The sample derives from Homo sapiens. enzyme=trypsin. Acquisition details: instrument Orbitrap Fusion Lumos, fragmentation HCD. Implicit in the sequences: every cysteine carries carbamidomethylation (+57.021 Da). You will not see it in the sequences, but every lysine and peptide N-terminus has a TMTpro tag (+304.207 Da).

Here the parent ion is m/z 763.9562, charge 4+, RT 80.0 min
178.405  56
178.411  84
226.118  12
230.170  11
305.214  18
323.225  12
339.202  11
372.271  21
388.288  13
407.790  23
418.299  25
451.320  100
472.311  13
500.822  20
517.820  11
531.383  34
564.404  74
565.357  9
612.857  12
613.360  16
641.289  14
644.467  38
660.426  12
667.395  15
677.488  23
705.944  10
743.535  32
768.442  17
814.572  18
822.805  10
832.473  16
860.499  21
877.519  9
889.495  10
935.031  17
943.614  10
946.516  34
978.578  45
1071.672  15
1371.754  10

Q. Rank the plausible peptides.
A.
  IIIVAEGAIDTQNKPITSEK: firm, 99%

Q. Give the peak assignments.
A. y1 = 451.320, y6 = 978.578, b3 = 644.467, b2 = 531.383, b4 = 743.535, b1 = 418.299, b5 = 814.572, cleaved tag = 305.214, y11^2 = 935.031, y4 = 768.442, b8 = 1071.672, y3 = 667.395, b6 = 943.614, y7^2 = 705.944, y10^2 = 877.519

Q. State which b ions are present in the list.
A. b1, b2, b3, b4, b5, b6 and b8.

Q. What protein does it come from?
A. ATP-dependent 6-phosphofructokinase, platelet type (PFKP, Q01813), residues 268 to 287.